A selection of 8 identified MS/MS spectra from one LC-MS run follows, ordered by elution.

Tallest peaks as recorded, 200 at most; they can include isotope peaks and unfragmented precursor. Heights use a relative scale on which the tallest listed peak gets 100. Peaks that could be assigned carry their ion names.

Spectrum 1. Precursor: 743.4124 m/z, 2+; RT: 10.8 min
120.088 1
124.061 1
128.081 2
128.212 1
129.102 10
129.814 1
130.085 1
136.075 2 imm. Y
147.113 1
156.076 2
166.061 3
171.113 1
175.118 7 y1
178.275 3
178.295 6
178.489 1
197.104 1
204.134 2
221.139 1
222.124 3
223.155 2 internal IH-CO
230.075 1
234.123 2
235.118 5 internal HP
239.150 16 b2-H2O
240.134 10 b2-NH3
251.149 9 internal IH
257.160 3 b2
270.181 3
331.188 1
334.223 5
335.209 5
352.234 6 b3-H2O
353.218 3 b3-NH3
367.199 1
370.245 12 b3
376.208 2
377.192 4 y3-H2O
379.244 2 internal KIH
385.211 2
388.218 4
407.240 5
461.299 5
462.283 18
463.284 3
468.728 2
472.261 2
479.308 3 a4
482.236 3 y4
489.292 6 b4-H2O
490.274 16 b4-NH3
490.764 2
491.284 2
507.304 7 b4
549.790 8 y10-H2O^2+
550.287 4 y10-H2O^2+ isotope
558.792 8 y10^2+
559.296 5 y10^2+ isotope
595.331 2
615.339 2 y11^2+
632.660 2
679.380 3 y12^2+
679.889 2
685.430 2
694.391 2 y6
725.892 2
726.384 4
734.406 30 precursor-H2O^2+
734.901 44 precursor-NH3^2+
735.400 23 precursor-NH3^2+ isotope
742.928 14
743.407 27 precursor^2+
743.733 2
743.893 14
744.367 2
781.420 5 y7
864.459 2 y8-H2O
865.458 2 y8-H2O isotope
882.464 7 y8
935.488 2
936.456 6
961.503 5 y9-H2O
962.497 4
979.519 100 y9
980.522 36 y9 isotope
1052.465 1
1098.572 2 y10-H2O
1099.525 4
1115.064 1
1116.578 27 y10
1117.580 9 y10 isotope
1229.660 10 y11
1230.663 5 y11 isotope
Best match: QKIHPTSVISGYR
Certainty: 99%
Precursor mass error: +0.2 ppm
Share of listed intensity explained: 74%
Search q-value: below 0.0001
Taxon: Mus musculus

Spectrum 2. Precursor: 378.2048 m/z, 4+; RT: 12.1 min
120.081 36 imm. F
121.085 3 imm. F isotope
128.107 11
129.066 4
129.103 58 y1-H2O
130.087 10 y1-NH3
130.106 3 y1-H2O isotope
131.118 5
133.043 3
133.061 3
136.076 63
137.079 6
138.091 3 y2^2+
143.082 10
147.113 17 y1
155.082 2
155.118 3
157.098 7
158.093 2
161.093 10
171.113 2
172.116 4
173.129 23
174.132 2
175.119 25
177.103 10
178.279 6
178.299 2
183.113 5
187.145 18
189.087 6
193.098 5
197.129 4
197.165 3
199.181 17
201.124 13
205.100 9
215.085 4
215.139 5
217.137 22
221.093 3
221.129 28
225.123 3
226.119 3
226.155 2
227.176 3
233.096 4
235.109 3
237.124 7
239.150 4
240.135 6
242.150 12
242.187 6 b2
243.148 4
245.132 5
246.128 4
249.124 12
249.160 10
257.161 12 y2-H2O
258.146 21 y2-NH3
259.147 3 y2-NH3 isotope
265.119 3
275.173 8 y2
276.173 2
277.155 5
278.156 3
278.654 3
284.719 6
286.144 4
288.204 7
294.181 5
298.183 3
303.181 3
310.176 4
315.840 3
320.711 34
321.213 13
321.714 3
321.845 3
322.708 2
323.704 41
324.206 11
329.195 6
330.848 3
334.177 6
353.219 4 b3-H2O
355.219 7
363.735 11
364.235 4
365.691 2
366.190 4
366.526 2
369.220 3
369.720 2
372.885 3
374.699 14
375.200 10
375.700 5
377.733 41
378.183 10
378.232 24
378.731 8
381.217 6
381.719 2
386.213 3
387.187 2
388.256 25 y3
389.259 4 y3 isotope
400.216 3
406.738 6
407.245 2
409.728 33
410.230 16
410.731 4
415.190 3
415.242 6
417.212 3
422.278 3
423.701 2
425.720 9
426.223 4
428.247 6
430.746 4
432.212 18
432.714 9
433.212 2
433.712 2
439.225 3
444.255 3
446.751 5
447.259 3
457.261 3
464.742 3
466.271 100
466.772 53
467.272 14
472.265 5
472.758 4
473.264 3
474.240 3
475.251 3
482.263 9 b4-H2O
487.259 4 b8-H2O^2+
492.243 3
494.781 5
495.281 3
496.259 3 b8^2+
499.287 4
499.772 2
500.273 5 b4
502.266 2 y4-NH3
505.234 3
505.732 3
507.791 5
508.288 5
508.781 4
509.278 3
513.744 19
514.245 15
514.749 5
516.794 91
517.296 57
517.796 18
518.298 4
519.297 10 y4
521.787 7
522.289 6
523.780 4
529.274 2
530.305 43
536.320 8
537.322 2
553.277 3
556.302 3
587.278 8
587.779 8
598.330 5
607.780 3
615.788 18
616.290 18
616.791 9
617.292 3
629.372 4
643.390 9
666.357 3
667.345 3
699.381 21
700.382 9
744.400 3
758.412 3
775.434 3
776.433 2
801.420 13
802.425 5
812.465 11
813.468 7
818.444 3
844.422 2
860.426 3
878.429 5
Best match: IKEEKDFTMLQK
Certainty: 90%
Precursor mass error: -0.5 ppm
Share of listed intensity explained: 13%
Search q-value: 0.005
Taxon: Mus musculus

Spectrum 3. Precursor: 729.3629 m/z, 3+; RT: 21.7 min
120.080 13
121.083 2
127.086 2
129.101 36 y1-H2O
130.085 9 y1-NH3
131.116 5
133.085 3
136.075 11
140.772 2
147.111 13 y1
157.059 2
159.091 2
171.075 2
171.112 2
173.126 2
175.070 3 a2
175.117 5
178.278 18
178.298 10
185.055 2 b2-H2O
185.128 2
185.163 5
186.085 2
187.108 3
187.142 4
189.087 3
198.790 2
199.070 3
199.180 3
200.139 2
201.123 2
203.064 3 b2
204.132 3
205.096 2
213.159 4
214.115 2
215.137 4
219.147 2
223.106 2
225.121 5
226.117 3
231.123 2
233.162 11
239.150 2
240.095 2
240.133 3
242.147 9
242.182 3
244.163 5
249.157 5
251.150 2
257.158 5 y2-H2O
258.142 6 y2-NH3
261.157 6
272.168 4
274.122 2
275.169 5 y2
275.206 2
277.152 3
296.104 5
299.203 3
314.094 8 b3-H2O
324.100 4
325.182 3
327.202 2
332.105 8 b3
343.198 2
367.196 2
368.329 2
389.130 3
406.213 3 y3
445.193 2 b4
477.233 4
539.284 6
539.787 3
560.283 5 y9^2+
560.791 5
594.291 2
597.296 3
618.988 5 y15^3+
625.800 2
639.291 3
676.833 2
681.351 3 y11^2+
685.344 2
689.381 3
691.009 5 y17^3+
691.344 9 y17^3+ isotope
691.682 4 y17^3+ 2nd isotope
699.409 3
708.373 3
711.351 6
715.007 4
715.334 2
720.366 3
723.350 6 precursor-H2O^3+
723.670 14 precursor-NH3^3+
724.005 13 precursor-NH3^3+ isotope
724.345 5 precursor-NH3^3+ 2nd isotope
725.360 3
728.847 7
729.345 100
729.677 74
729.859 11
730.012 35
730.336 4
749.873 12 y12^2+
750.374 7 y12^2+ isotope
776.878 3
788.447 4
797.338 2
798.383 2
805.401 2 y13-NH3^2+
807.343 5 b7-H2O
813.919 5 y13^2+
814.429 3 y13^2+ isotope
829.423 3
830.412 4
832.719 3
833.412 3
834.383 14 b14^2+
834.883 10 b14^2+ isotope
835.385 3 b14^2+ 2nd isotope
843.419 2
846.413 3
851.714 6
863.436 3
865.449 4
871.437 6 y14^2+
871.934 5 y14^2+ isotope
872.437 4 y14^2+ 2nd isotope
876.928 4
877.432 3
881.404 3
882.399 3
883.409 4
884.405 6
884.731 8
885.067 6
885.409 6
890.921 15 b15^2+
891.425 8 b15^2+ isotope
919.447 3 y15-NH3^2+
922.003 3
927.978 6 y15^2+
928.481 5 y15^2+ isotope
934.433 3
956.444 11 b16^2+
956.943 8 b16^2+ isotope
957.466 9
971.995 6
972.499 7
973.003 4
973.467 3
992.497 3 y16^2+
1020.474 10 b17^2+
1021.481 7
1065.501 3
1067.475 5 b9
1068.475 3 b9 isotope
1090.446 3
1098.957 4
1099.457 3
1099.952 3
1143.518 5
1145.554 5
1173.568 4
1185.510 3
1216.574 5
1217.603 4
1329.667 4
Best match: DSELDKHLESRVEEIMQK
Certainty: 99%
Precursor mass error: -0.7 ppm
Share of listed intensity explained: 32%
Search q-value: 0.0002
Taxon: Mus musculus

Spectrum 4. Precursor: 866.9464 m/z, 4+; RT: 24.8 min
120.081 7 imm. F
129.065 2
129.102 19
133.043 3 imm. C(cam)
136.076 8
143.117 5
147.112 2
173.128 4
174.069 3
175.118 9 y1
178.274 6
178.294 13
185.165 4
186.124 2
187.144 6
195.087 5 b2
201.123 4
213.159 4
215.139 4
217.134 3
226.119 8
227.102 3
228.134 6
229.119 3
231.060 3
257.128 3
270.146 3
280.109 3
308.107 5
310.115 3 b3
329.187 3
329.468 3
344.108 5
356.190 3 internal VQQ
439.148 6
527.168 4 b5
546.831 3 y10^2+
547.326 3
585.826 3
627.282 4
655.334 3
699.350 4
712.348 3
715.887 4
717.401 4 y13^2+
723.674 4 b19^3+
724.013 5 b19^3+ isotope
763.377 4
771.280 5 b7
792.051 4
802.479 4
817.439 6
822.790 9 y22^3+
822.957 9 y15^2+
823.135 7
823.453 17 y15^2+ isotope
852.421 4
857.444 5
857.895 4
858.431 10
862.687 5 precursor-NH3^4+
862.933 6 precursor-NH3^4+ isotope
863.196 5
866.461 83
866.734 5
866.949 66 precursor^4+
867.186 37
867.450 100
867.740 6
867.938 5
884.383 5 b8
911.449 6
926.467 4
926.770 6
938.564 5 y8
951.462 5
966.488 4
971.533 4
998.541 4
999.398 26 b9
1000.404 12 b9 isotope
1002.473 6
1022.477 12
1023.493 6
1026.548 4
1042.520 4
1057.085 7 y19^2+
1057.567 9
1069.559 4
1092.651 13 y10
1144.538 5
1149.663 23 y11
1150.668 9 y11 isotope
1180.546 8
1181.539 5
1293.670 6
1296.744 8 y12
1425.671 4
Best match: HGDC(+57.02)GPFLDPQKVQQLPNHFGPGPVNVILQR
Certainty: 90%
Precursor mass error: -0.2 ppm
Share of listed intensity explained: 33%
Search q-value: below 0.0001
Taxon: Mus musculus

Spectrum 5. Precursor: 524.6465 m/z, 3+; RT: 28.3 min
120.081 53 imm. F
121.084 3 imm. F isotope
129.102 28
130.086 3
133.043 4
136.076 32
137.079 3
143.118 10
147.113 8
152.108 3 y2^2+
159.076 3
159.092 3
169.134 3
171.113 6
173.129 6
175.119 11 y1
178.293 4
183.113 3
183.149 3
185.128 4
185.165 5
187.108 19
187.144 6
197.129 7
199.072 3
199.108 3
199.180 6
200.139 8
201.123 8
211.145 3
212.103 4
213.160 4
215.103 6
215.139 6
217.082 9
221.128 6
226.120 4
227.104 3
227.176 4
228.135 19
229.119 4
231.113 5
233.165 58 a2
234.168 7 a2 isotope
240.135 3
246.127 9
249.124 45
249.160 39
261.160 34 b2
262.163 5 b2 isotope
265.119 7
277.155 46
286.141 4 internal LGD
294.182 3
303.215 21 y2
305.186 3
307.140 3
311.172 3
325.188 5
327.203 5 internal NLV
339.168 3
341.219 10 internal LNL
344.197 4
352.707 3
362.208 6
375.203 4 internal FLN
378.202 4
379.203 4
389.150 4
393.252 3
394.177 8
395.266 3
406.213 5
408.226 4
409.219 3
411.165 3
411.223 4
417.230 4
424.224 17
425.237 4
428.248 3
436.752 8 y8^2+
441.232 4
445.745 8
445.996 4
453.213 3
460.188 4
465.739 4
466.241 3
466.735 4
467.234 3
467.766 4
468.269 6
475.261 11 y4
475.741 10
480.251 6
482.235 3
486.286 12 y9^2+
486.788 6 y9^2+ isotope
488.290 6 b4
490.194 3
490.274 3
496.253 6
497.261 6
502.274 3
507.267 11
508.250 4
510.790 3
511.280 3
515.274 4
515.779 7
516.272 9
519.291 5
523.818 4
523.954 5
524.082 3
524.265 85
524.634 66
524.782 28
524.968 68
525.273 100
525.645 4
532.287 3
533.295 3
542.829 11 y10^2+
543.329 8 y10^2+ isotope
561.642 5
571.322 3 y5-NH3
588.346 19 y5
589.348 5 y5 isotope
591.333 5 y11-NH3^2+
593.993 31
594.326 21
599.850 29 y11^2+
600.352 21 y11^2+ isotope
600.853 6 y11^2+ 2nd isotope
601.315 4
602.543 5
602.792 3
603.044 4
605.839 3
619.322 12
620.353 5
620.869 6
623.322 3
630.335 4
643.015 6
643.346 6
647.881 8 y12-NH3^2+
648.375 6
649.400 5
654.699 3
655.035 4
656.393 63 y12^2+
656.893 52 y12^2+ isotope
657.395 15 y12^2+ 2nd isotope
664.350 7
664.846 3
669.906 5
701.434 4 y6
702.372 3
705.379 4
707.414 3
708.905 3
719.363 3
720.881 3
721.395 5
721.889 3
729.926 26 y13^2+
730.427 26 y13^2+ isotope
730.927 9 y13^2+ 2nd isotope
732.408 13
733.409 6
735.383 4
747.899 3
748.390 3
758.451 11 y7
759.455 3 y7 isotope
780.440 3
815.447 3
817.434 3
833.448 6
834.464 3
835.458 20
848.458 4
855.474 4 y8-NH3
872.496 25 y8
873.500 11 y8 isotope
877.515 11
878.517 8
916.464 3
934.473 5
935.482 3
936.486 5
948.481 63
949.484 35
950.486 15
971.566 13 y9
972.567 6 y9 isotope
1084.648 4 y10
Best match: IFLNLVNGILGDKR
Certainty: 99%
Precursor mass error: -1.2 ppm
Share of listed intensity explained: 31%
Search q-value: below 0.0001
Taxon: Mus musculus

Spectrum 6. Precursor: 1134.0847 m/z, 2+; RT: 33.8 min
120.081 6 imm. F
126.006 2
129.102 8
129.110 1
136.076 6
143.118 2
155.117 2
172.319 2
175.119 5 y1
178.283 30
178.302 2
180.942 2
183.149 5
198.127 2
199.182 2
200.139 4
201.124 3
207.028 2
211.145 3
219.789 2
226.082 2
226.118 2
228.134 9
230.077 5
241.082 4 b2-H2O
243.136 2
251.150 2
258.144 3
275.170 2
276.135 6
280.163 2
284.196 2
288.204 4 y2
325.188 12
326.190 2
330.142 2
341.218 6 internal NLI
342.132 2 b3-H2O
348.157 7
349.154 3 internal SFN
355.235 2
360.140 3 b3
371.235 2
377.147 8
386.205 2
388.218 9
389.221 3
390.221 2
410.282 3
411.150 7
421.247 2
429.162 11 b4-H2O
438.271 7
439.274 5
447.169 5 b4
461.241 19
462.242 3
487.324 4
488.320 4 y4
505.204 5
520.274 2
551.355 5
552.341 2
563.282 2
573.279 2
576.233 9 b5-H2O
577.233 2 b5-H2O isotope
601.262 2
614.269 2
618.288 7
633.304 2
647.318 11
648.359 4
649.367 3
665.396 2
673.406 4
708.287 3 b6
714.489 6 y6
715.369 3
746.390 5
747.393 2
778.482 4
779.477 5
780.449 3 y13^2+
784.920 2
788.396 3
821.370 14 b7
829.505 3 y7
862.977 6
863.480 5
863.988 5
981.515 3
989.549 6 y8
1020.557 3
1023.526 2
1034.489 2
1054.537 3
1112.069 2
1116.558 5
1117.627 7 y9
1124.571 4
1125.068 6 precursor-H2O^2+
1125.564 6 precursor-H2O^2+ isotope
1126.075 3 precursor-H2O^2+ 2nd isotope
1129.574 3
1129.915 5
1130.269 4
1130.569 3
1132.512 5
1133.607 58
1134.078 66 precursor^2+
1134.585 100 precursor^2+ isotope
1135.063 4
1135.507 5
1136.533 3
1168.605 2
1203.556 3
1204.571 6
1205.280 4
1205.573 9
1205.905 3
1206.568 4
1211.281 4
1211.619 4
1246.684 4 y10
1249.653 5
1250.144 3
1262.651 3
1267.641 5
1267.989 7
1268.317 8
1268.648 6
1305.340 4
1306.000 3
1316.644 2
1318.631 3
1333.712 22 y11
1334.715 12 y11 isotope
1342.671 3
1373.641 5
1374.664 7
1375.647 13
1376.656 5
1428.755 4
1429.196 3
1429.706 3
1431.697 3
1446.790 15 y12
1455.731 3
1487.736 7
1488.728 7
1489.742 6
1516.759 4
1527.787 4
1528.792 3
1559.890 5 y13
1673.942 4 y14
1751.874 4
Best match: (+42.01)-SETSFNLISEKC(+57.02)DILSILR
Certainty: 99%
Precursor mass error: +1.5 ppm
Share of listed intensity explained: 37%
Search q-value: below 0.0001
Taxon: Mus musculus

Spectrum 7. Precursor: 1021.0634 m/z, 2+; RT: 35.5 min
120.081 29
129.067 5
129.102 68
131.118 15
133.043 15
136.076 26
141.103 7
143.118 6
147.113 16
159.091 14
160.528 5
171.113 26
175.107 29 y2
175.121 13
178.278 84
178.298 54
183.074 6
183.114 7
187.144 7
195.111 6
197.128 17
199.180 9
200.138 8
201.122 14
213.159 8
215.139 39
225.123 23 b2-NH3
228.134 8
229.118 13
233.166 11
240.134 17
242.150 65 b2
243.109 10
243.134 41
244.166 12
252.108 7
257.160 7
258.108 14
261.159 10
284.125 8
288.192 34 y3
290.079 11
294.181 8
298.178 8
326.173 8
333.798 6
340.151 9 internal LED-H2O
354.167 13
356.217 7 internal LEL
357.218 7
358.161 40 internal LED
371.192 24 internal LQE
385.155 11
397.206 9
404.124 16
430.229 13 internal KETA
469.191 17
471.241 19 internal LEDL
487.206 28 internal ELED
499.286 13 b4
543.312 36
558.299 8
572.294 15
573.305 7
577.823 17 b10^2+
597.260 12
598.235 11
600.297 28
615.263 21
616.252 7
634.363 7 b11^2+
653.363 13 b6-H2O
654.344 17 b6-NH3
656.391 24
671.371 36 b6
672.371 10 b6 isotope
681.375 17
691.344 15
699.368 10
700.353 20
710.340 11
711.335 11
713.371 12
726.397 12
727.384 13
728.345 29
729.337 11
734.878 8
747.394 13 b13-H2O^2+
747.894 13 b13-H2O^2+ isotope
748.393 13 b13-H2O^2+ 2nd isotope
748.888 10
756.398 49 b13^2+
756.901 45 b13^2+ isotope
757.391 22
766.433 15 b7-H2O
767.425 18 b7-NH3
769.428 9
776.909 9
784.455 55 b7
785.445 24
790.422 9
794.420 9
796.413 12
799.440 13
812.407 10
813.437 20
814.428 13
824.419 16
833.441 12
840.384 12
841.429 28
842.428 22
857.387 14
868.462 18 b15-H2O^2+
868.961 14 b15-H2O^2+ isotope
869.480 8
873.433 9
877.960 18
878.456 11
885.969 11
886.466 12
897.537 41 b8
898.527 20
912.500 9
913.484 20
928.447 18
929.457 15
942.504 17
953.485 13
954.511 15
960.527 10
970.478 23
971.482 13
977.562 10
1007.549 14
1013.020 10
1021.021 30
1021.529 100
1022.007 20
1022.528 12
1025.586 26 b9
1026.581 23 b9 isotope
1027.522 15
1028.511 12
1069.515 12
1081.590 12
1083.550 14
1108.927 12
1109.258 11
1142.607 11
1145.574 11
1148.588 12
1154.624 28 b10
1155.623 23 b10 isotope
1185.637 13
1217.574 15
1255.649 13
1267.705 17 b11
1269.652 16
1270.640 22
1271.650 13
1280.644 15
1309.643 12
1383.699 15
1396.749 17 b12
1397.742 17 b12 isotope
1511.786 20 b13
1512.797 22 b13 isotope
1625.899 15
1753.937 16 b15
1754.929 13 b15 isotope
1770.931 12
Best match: IQKETALLQELEDLELGV
Certainty: 90%
Precursor mass error: +6.5 ppm
Share of listed intensity explained: 31%
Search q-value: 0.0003
Taxon: Mus musculus

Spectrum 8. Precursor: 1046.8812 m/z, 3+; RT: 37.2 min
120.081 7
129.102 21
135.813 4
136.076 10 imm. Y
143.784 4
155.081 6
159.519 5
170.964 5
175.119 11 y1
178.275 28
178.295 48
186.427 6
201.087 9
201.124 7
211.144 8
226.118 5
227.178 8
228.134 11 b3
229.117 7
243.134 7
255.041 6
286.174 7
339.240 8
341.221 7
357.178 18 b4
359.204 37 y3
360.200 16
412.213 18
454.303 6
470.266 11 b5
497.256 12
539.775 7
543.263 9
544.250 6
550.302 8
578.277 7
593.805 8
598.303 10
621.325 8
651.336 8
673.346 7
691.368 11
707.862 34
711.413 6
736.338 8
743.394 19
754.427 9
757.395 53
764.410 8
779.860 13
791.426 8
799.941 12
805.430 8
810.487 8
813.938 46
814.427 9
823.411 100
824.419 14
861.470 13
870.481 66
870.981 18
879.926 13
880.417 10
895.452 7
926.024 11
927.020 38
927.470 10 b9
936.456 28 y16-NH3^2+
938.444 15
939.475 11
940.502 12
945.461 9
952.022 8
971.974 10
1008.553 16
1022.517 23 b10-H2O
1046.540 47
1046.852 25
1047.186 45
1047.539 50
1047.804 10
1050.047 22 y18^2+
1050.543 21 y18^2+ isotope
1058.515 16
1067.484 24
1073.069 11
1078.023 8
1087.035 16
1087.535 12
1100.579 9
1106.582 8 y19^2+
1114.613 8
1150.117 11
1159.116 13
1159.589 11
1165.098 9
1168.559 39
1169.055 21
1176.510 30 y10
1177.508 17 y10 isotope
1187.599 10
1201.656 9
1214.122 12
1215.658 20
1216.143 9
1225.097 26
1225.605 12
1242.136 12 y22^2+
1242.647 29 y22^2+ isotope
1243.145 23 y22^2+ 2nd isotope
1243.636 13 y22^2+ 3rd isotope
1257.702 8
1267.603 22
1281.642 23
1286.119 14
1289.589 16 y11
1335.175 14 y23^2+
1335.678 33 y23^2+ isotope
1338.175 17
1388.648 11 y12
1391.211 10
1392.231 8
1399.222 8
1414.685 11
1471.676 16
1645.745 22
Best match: LGGELWGVDIPLKQLMVIGMDVYHDPSR
Certainty: 90%
Precursor mass error: +5.6 ppm
Share of listed intensity explained: 20%
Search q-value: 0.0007
Taxon: Mus musculus

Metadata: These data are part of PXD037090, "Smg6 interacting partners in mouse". Sample: Mus musculus. Sample conditions: material: chromatoid body from testis; genotype: control (Smg6 floxed, Ngn3-Cre negative); extract: DDX4 immunoprecipitation (chromatoid body isolation). Proteolysis: trypsin. Instrument = LTQ Orbitrap Elite; fragmentation = HCD.